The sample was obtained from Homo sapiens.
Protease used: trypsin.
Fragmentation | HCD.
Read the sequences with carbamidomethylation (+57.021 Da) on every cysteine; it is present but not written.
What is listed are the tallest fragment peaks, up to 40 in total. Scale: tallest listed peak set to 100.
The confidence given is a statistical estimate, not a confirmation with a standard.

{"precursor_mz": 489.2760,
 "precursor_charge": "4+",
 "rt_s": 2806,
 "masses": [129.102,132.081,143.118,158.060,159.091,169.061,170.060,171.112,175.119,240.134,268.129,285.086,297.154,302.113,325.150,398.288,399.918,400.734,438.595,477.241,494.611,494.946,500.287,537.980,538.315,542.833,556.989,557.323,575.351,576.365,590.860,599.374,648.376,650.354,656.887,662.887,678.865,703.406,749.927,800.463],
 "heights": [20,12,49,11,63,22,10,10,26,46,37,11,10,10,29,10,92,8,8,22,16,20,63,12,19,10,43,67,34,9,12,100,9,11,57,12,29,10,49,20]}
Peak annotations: 143.118: GL-CO internal, 159.091: Imm-W, 169.061: b2-H2O, 171.112: GL internal, 175.119: y1, 268.129: b3-H2O, 302.113: WD internal, 325.150: b4-H2O, 398.288: IRK internal, 399.918: y10^3+, 400.734: y7^2+, 500.287: y12^3+, 537.980: y13^3+, 538.315: y13^3+ isotope, 542.833: y9^2+, 556.989: y14^3+, 557.323: y14^3+ isotope, 575.351: y5, 590.860: y10-NH3^2+, 599.374: y10^2+, 648.376: y11-NH3^2+, 656.887: y11^2+, 703.406: y6, 749.927: y12^2+, 800.463: y7
Interpretation: EGVGLWDIRKPQSSLLR [very strong, 99%]
Modified residues: none
Molecular formula: C87H144N26O25
Monoisotopic mass: 1953.0796 Da
Error: -2.4 ppm
Organism: Homo sapiens
Measured neutral mass: 1953.075 Da
Order taken from the database: E1-V3, R9-K10, S13-L16